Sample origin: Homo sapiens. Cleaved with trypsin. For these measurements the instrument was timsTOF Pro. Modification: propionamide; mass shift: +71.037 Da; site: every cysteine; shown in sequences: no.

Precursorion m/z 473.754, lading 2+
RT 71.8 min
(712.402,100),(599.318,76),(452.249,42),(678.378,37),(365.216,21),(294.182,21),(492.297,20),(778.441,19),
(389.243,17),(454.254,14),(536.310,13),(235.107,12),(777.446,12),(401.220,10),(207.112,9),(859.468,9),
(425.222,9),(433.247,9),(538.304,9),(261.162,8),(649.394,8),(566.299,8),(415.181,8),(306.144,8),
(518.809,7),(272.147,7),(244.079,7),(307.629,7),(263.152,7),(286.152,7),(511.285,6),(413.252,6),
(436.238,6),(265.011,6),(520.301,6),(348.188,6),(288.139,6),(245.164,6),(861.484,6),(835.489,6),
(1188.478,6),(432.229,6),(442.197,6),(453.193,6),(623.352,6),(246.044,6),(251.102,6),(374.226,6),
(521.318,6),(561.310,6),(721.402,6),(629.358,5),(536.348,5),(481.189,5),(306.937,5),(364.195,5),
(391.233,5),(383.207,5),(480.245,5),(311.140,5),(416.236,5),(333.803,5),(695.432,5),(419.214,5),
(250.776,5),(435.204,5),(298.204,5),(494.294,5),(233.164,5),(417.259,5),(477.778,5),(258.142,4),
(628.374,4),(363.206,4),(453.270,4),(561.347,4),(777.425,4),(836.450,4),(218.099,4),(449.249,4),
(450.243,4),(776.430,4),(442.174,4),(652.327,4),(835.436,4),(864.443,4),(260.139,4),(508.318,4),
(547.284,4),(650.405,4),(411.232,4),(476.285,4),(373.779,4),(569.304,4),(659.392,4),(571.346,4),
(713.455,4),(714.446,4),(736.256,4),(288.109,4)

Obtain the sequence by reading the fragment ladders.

The precursor m/z of 473.754 at charge 2+ translates to a neutral mass of 945.493 Da.

y ladder, starting at 19.018 for water plus a proton, read from the C-terminus:
y2 294.182: +275.164 = a gap that fits F + K (order open)
y3 365.216: +71.034 = A
y4 452.249: +87.033 = S
y5 599.318: +147.069 = F
y6 712.402: +113.084 = L/I
y7 859.468: +147.066 = F
From the last y ion to the whole peptide (MH+): 87.03 = S

b ladder, read from the N-terminal end, beginning with a proton (1.007):
b2 235.107: +234.100 = a gap that fits A + Y, or F + S, or H + P (order open)
b3 348.188: +113.081 = L/I

Sequence with mass gaps: SFLFSA[275.164]. Any L could be I.

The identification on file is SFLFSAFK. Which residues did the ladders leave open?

275.164 = FK (calculated 275.163)
Whole peptide: calculated 945.496 Da, measured 945.493.

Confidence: confident
Annotated peaks: 207.112 = a2, 235.107 = b2, 294.182 = y2, 306.144 = internal-FSA, 348.188 = b3, 365.216 = y3, 452.249 = y4, 599.318 = y5, 712.402 = y6, 859.468 = y7